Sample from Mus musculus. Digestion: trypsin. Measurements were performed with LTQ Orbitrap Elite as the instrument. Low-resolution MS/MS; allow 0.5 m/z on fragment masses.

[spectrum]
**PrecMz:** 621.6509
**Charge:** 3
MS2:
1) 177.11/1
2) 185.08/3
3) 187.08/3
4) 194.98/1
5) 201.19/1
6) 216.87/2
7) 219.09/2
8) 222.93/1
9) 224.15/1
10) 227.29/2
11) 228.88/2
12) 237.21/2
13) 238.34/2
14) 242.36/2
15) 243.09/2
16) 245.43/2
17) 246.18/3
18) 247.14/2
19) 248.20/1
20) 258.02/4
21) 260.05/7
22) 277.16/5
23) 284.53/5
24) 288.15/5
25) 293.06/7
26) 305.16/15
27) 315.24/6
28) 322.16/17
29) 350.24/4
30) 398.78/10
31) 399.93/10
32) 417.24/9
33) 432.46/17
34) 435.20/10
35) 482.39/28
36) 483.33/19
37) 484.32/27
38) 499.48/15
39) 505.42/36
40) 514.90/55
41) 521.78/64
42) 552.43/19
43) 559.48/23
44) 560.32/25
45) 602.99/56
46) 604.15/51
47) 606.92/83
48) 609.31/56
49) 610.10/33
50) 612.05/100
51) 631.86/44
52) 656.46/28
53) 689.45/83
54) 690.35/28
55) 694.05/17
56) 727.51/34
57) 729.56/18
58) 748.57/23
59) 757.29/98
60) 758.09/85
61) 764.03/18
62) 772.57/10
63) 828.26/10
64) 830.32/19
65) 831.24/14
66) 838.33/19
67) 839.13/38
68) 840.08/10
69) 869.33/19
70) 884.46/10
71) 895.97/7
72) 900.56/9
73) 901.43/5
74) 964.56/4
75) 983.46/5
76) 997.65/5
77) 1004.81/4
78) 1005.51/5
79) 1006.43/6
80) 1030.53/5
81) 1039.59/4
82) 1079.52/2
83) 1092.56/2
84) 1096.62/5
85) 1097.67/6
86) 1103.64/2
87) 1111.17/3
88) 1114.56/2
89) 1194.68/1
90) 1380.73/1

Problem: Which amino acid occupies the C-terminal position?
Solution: The residue is arginine (R).

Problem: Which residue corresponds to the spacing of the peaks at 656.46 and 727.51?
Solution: A residue mass of 71.04, that of alanine (A), matches the observed gap of 71.05.

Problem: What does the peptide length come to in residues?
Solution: The peptide is 15 residues long.

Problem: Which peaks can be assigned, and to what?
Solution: y1 +R(+10.01) (185.08); y3 +K(+8.01)Y (484.32); y5 +GD (656.46); y6 +A (727.51); y8^2+ +VH (482.39); y9 +E (1092.56); y11^2+ +GI (631.86); y12^2+ +D (689.45); y13^2+ +K(+8.01) (757.29); y13^3+ (505.42); y14^2+ +Y (839.13); b2 +WY (350.24); b7 (900.56); y13-18^2+ (748.57); a2 or y8^3+ (322.16); b7 isotope (901.43)

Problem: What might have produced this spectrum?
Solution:
1. WYK(+8.01)DGIEVHAGDK(+8.01)YR(+10.01): 0.99

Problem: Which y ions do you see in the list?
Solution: y1, y3, y5, y6, y8, y9, y11, y12, y13 and y14.